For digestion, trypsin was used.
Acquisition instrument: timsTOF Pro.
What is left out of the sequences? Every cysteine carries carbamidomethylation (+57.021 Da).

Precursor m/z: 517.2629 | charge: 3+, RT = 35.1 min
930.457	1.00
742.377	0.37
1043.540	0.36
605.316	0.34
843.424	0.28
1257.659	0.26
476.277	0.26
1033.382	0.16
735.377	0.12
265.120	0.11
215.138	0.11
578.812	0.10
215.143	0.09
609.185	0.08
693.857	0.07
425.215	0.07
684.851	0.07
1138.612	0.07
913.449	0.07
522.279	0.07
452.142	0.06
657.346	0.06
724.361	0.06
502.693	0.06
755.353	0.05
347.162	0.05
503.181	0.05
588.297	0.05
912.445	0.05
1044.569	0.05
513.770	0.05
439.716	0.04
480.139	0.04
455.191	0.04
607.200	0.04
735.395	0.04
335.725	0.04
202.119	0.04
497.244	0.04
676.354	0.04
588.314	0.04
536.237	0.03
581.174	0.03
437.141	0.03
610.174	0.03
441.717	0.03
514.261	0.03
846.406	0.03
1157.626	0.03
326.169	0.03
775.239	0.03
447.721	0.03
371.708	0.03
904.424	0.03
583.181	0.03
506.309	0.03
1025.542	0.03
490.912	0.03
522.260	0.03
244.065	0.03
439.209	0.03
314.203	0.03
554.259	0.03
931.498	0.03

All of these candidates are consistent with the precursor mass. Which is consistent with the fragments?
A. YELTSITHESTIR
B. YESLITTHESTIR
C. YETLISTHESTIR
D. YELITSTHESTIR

Final answer: C, YETLISTHESTIR. Ion types: b and y; matched: 8 for A, 6 for B, 10 for C and 7 for D.

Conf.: 99%
Peak labels: [(476.277, "y4"), (605.316, "y5"), (742.377, "y6"), (843.424, "y7"), (930.457, "y8"), (1043.540, "y9"), (522.279, "y9²⁺"), (578.812, "y10²⁺"), (1257.659, "y11"), (693.857, "y12²⁺"), (588.297, "y5-NH3"), (724.361, "y6-H2O"), (912.445, "y8-H2O"), (1025.542, "y9-H2O"), (1138.612, "y10-H2O"), (684.851, "y12-H2O²⁺"), (265.120, "a2"), (215.138, "int. TL"), (314.203, "int. LIS")]